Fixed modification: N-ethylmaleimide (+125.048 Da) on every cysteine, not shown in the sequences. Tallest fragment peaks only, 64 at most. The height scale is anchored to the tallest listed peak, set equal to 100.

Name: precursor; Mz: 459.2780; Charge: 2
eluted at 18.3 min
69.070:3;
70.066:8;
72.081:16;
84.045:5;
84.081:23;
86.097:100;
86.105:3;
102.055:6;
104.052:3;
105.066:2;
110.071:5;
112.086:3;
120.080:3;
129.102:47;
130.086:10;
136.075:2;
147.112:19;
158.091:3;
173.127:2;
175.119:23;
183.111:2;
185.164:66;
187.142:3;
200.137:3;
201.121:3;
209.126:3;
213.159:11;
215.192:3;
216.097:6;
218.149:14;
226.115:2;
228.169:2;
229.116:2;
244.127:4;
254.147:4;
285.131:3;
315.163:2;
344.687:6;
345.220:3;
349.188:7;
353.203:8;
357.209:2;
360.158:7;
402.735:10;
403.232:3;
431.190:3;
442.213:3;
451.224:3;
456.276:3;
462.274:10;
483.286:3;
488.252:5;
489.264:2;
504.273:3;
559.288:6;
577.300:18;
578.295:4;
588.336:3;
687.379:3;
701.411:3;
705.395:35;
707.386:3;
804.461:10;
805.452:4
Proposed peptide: IVKDLMAK - 99%
Formula: C41H76N10O11S | Calculated mass: 916.5416 Da | Matched intensity: 76% | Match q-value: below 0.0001 | Organism: Rattus norvegicus | Neutral mass: 916.541 Da | Order not fixed by the main ion series: none
Interpreted peaks: {"Imm-L/I": 86.10, "a2": 185.16, "y1-H2O": 129.10, "y6": 705.40, "Imm-K-NH3": 84.08, "y1": 147.11, "y5": 577.30, "Imm-V": 72.08, "y2": 218.15, "b2": 213.16, "y4": 462.27, "y7^2+": 402.74, "y7": 804.46, "y1-NH3": 130.09, "y6^2+": 353.20, "y3": 349.19, "int DLM": 360.16, "y5-H2O": 559.29, "y6-NH3^2+": 344.69, "int KDLM": 488.25, "int KD": 244.13, "y2-NH3": 201.12, "y2-H2O": 200.14, "y6-H2O": 687.38, "b4": 456.28, "Imm-M": 104.05, "int DL": 229.12, "int VK": 228.17}

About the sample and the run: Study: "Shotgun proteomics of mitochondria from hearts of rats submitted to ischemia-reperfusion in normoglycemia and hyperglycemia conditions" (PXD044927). Source species: Rattus norvegicus. Sample details: material: cardiac mitochondria; treatment: ex vivo ischemia-reperfusion; medium: hyperglycemic Krebs-Henseleit buffer. The proteins had been digested by trypsin. The spectra were recorded on Q Exactive HF.